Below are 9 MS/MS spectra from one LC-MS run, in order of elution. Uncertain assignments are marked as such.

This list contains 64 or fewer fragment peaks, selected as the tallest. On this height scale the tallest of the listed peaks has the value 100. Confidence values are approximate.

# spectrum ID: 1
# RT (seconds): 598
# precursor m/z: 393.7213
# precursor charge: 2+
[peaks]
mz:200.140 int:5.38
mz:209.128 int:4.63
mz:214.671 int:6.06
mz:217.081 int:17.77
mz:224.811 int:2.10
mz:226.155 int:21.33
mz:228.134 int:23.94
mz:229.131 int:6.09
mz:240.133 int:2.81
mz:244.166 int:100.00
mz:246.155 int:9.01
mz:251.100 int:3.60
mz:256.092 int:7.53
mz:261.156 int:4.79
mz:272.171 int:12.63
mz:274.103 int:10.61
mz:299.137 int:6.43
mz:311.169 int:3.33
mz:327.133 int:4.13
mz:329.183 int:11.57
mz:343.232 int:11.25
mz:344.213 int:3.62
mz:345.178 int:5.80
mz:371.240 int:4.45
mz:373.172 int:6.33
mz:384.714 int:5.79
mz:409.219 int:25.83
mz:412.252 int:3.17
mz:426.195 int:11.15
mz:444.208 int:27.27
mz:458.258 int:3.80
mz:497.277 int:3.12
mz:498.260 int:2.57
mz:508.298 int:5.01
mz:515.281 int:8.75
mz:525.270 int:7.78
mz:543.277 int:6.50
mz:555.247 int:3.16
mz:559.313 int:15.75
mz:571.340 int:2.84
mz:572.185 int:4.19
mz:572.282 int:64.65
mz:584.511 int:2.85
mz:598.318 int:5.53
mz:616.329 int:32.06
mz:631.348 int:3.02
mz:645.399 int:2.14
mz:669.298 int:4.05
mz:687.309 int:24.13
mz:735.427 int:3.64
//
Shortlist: {"K(+42.01)GTDVPK": "98%"}
Mods: acetylation on K1 | Monoisotopic mass: 785.4283 Da | Error: -0.3 ppm | Share of listed intensity explained: 60%
Peaks accounted for:
200.140: a2
217.081: internal-TD
226.155: y2-H2O
228.134: b2
244.166: y2
256.092: internal-GTD-H2O
274.103: internal-GTD
311.169: b3-H2O
329.183: b3
343.232: y3
373.172: internal-GTDV
384.714: parent-H2O^2
426.195: b4-H2O
444.208: b4
458.258: y4
515.281: a5
525.270: b5-H2O
543.277: b5
559.313: y5
598.318: y6-H2O
616.329: y6

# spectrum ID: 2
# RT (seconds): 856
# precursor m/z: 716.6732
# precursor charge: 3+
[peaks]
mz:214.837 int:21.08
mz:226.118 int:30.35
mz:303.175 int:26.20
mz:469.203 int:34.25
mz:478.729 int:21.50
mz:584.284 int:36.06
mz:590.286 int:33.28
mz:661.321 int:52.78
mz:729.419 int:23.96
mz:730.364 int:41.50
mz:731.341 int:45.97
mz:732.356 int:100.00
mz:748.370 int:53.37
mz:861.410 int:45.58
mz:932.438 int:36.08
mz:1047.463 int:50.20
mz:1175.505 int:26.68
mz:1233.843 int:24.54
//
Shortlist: {"QQHPSK(+42.01)PQQDAEAASAEQR": "90%"}
Mods: acetylation on K6 | Monoisotopic mass: 2146.9992 Da | Error: -0.7 ppm | Share of listed intensity explained: 75% | Species: Homo sapiens
Peaks accounted for:
226.118: internal-PQ
303.175: y2
469.203: internal-PQQD
478.729: b8-NH3^2
590.286: y5
661.321: y6
730.364: b6-H2O
731.341: b6-NH3
732.356: y7
748.370: b6
932.438: y9
1047.463: y10

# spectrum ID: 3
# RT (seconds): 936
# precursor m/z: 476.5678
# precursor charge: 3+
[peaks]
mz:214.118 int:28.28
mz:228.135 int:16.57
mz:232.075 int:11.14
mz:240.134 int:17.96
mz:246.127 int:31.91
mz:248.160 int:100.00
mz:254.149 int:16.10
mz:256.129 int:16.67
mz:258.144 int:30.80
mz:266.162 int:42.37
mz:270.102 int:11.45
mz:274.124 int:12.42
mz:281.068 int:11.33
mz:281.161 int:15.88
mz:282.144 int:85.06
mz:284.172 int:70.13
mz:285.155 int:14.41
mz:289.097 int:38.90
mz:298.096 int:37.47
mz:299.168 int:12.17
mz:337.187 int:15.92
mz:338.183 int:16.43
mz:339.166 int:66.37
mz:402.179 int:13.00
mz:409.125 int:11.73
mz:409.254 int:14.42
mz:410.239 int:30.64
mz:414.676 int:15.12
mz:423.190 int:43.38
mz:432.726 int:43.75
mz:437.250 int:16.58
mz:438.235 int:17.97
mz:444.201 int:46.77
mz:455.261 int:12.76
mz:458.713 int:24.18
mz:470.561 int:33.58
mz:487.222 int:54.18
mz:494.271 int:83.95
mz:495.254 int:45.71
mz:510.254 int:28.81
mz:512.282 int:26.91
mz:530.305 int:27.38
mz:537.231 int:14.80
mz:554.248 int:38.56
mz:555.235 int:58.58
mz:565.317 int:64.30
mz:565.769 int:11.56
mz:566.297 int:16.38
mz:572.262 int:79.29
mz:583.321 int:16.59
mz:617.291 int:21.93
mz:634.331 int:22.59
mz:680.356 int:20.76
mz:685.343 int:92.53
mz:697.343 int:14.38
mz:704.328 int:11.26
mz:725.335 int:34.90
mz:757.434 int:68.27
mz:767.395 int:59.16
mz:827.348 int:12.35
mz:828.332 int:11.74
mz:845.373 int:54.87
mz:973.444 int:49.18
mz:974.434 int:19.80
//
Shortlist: {"QK(+42.01)GVGAC(+57.02)IQC(+57.02)HK": "55%", "(+42.01)-QKGVGAC(+57.02)IQC(+57.02)HK": "45%"}
Same sequence; the site is what is uncertain.
Species: Homo sapiens
Peaks accounted for for the leading candidate:
214.118: internal-GVG
228.135: b4^2
232.075: internal-AC(+57.02)
246.127: internal-C(+57.02)I-CO
266.162: y2-H2O
270.102: internal-C(+57.02)H-CO
274.124: internal-C(+57.02)I
281.161: b2-H2O
282.144: b2-NH3
284.172: y2
285.155: internal-GVGA
289.097: internal-QC(+57.02)
298.096: internal-C(+57.02)H
299.168: b2
338.183: b3-H2O
339.166: b3-NH3
402.179: internal-C(+57.02)IQ
414.676: y6-NH3^2
423.190: y6^2
437.250: b4-H2O
438.235: b4-NH3
444.201: y3
455.261: b4
458.713: y7^2
470.561: parent-H2O^3
487.222: y8^2
494.271: b5-H2O
495.254: b5-NH3
512.282: b5
554.248: y4-H2O
555.235: y4-NH3
565.317: b6-H2O
566.297: b6-NH3
572.262: y4
583.321: b6
685.343: y5
725.335: b7-H2O
845.373: y6
973.444: y8

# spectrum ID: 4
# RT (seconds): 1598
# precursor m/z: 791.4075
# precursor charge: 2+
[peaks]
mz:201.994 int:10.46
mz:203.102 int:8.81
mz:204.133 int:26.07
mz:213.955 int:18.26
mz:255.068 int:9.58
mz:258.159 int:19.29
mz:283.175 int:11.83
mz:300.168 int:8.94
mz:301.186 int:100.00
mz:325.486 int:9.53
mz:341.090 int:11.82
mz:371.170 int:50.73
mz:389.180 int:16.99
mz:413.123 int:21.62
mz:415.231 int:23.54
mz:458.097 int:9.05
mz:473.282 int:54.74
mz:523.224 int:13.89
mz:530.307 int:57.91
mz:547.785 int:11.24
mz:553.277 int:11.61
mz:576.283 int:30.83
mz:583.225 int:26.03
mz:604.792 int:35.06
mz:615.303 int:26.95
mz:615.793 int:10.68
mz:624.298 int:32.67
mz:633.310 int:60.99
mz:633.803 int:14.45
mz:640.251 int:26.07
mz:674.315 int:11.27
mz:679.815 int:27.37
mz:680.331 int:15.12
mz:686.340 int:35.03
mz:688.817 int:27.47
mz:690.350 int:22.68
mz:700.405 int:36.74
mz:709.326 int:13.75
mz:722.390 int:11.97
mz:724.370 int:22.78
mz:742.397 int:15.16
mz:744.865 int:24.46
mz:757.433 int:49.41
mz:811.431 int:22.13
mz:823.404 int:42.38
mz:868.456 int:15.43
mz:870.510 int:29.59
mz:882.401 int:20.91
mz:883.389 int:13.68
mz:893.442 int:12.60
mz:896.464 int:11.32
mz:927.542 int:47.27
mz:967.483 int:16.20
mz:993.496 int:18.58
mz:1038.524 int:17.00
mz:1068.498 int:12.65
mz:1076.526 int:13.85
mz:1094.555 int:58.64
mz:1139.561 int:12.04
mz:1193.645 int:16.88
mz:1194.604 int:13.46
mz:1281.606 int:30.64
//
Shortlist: {"TTWVTK(+42.01)HAAENPGK": "99%"}
Mods: acetylation on K6 | Monoisotopic mass: 1580.7947 Da | Error: +3.6 ppm | Share of listed intensity explained: 36% | Species: Homo sapiens
Peaks accounted for:
203.102: b2
204.133: y2
283.175: y3-H2O
301.186: y3
371.170: b3-H2O
389.180: b3
415.231: y4
547.785: y10^2
615.303: y6
686.340: y7
690.350: y12^2
823.404: y8
896.464: b7
967.483: b8
993.496: y9
1038.524: b9
1094.555: y10
1193.645: y11
1281.606: b11

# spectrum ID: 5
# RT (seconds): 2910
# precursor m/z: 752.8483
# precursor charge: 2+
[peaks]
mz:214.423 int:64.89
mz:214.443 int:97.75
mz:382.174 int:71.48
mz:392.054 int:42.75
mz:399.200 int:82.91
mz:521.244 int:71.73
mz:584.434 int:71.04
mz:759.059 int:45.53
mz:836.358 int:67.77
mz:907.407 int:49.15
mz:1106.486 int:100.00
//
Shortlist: {"NNK(+42.01)AQAWEDC(+57.02)VK": "90%"}
Mods: acetylation on K3 and carbamidomethylation on C10 | Monoisotopic mass: 1503.6776 Da | Error: +2.9 ppm | Share of listed intensity explained: 58% | Species: Homo sapiens
Peaks accounted for:
382.174: b3-NH3
399.200: b3
521.244: y4
836.358: y6
907.407: y7
1106.486: y9

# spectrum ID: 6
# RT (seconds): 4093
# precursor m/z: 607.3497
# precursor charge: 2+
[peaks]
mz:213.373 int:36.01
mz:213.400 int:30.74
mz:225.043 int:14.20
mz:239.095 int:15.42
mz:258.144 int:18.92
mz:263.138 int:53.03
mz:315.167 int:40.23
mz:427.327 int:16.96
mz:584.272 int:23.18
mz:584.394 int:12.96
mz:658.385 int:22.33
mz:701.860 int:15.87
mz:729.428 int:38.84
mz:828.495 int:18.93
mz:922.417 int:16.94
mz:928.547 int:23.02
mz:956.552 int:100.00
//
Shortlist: {"SK(+42.01)GAVAIADAIR": "90%"}
Mods: acetylation on K2 | Monoisotopic mass: 1212.6826 Da | Error: +1.8 ppm | Share of listed intensity explained: 48% | Species: Homo sapiens
Peaks accounted for:
258.144: b2
315.167: b3
658.385: y6
729.428: y7
828.495: y8
956.552: y10

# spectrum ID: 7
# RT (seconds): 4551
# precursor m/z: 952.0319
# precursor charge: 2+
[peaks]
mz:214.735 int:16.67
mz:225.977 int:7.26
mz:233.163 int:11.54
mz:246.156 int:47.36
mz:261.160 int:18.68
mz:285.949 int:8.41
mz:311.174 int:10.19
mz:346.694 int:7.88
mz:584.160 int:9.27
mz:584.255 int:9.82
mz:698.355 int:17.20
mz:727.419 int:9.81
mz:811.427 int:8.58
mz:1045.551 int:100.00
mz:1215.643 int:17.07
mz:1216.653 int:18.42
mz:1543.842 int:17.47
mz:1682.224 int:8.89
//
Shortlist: {"IFVGTK(+42.01)GIPHLVTHDAR": "90%"}
Mods: acetylation on K6 | Monoisotopic mass: 1902.0476 Da | Error: +0.9 ppm | Share of listed intensity explained: 77% | Species: Homo sapiens
Peaks accounted for:
233.163: a2
246.156: y2
261.160: b2
698.355: y6
727.419: b7-H2O
811.427: y7
1045.551: y9
1215.643: y11
1216.653: y11 13C
1543.842: y14

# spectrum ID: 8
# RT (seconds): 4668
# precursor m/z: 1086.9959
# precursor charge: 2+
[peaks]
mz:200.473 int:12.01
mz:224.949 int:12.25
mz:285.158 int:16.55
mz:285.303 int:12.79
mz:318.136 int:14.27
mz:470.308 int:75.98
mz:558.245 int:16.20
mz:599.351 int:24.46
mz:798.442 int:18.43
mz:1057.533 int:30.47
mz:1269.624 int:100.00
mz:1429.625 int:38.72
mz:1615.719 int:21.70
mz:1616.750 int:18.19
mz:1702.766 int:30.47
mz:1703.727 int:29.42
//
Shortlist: {"DAGGK(+42.01)SWC(+57.02)PDC(+57.02)VQAEPVVR": "85%", "(+42.01)-DAGGKSWC(+57.02)PDC(+57.02)VQAEPVVR": "5%"}
Same sequence; the site is what is uncertain.
Mods: acetylation on K5, carbamidomethylation on C8 and carbamidomethylation on C11 | Monoisotopic mass: 2171.9728 Da | Error: +2.0 ppm | Share of listed intensity explained: 67% | Species: Homo sapiens
Peaks accounted for for the leading candidate:
470.308: y4
558.245: b6
599.351: y5
798.442: y7
1057.533: y9
1269.624: y11
1615.719: y13
1702.766: y14

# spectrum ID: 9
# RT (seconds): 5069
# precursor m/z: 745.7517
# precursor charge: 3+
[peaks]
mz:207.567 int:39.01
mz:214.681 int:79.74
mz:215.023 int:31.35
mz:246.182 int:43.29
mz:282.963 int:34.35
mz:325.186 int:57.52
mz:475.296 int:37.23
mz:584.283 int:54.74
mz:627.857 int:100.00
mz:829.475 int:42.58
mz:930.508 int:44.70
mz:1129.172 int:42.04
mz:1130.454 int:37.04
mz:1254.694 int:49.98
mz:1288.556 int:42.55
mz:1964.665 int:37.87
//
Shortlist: {"GSLGQGTAPVLPGK(+42.01)TGPTVTQVK": "60%"}
Peaks accounted for:
246.182: y2
325.186: internal-PGK(+42.01)
475.296: y4
627.857: y12^2
829.475: y8
930.508: y9
1254.694: y12

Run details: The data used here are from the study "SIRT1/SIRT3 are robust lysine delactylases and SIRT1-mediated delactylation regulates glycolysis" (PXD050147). The sample was obtained from Homo sapiens. The study asks whether the sirtuins SIRT1 and SIRT3 remove lysine lactylation (Kla) and which proteins they target. Proteins from wild-type, SIRT1 knockout and SIRT3 knockout HepG2 cells were digested, and lactylated or acetylated peptides were enriched with pan-specific antibodies and quantified. Sample conditions: strain: HepG2; material: cells; health: hepatoblastoma; genotype: wild type; extract: lysine acetylation peptide enrichment (pan anti-Kac). Enzymatic digestion was performed using trypsin. How were the spectra acquired? On Q Exactive HF, using HCD.